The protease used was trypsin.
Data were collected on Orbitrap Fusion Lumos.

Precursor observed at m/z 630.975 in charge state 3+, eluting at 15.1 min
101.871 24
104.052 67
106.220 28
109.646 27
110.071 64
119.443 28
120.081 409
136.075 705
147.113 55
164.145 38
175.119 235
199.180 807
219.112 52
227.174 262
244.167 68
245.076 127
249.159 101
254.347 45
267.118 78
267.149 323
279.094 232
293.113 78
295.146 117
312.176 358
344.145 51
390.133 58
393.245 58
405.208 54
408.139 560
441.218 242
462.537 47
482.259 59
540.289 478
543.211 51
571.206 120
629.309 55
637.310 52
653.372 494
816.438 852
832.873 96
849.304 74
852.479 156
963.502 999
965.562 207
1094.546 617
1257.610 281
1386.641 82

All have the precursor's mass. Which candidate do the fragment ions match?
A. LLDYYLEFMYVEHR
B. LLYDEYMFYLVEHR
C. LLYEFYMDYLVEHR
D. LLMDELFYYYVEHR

B, peptide LLYDEYMFYLVEHR. Matching the b and y ions to the spectrum gives 7 for A, 14 for B, 8 for C and 6 for D.

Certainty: 99%
Matched peaks:
175.12: y1
312.18: y2
441.22: y3
540.29: y4
653.37: y5
816.44: y6
963.50: y7
482.26: y7++
1094.55: y8
1257.61: y9
629.31: y9++
1386.64: y10
832.87: y12++
227.17: b2
295.15: y2-NH3
199.18: a2
245.08: DE internal
293.11: EY internal
408.14: YDE internal
571.21: YDEY internal
104.05: imm. M
110.07: imm. H
120.08: imm. F
136.08: imm. Y